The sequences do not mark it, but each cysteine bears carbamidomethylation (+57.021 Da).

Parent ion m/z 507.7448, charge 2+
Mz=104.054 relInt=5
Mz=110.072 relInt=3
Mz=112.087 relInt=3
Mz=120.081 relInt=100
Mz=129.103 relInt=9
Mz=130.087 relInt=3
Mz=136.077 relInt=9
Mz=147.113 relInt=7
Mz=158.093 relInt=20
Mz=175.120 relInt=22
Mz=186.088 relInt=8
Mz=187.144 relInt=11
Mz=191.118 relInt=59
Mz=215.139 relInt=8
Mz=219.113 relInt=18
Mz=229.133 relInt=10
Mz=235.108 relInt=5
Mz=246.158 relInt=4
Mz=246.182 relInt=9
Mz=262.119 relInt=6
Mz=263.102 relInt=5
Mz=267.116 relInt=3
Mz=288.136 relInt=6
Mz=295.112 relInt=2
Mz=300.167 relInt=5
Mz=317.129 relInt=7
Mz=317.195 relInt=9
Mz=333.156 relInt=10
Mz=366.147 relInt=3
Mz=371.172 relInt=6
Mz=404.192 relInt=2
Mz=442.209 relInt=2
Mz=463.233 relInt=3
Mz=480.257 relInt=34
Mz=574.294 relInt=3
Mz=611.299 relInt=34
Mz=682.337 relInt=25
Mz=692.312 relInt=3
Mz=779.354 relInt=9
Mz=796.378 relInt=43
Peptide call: AFNAMYAAR
Assignment confidence: 99%
Mods: none
Theoretical neutral mass: 1013.4753 Da
Error: -0.2 ppm
Share of listed intensity explained: 86%
Cleavages seen: 7 of 8
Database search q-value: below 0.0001
From protein: Heat shock protein STI1 (NCU00714, Q7SET2)
Observed mass: 1013.475 Da
Stretches of unproven order: A1-F2
Fragment assignments:
Mz=104.054 relInt=5 label=Imm-M
Mz=110.072 relInt=3 label=?
Mz=112.087 relInt=3 label=Imm-R-17
Mz=120.081 relInt=100 label=Imm-F
Mz=129.103 relInt=9 label=?
Mz=130.087 relInt=3 label=?
Mz=136.077 relInt=9 label=Imm-Y
Mz=147.113 relInt=7 label=?
Mz=158.093 relInt=20 label=y1-17
Mz=175.120 relInt=22 label=y1
Mz=186.088 relInt=8 label=int(NA)
Mz=187.144 relInt=11 label=?
Mz=191.118 relInt=59 label=a2
Mz=215.139 relInt=8 label=?
Mz=219.113 relInt=18 label=b2
Mz=229.133 relInt=10 label=y2-17
Mz=235.108 relInt=5 label=int(YA)
Mz=246.158 relInt=4 label=y2
Mz=246.182 relInt=9 label=?
Mz=262.119 relInt=6 label=int(FN)
Mz=263.102 relInt=5 label=?
Mz=267.116 relInt=3 label=int(MY-28)
Mz=288.136 relInt=6 label=?
Mz=295.112 relInt=2 label=int(MY)
Mz=300.167 relInt=5 label=y3-17
Mz=317.129 relInt=7 label=int(NAM)
Mz=317.195 relInt=9 label=y3
Mz=333.156 relInt=10 label=b3
Mz=366.147 relInt=3 label=int(AMY)
Mz=371.172 relInt=6 label=?
Mz=404.192 relInt=2 label=b4
Mz=442.209 relInt=2 label=?
Mz=463.233 relInt=3 label=y4-17
Mz=480.257 relInt=34 label=y4
Mz=574.294 relInt=3 label=?
Mz=611.299 relInt=34 label=y5
Mz=682.337 relInt=25 label=y6
Mz=692.312 relInt=3 label=?
Mz=779.354 relInt=9 label=y7-17
Mz=796.378 relInt=43 label=y7

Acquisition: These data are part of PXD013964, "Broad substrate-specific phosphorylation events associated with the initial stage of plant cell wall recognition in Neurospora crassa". Species of origin: Neurospora crassa. Sample conditions: strain: FGSC 2489; genotype: wild type; medium: Vogel's salts, pre-grown on 2% sucrose; treatment: cellobiose; dose: 0.5%; time: 2 minute. Peptides were generated by digestion with trypsin. Instrument | Q Exactive.